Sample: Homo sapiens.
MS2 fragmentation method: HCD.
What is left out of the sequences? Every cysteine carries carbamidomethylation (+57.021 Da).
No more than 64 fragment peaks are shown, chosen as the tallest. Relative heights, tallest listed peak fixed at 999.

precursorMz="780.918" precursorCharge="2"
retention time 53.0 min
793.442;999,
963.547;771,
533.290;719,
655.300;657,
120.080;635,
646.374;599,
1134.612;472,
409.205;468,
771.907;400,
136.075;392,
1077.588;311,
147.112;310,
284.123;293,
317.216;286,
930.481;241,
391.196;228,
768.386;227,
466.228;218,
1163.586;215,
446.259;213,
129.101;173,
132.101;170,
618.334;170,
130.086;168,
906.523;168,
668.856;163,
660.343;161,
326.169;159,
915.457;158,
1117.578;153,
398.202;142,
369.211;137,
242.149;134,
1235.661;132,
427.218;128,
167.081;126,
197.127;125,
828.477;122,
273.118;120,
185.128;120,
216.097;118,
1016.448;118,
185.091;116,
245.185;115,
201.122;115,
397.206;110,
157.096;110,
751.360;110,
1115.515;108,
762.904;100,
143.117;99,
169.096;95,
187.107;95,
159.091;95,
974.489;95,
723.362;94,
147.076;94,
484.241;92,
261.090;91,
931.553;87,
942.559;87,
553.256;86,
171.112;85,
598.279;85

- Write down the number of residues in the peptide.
  Number of residues: 15.

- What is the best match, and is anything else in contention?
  {"[Gln->pyro-Glu]-QLTTGNGLFLSEGLK": "99%"}

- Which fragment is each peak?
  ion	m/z
Imm-F	120.080
y1-H2O	129.101
y1-NH3	130.086
GL-CO internal	143.117
y1	147.112
GL internal	171.112
a2	197.127
LS internal	201.122
TGN internal	273.118
y3	317.216
b3	326.169
b4-H2O	409.205
b4	427.218
y4	446.259
b5-H2O	466.228
b5	484.241
y5	533.290
b6	598.279
y12++	618.334
y6	646.374
b7	655.300
y13-NH3++	660.343
y13++	668.856
b8-NH3	751.360
b8	768.386
parent-H2O++	771.907
y7	793.442
y8	906.523
b9	915.457
y9	963.547
y10	1077.588
y11-NH3	1117.578
y11	1134.612
y12	1235.661

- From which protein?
  Alpha-1-antitrypsin (SERPINA1, P01009), residues 135 to 149.

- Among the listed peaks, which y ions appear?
  y1, y3, y4, y5, y6, y7, y8, y9, y10, y11, y12 and y13.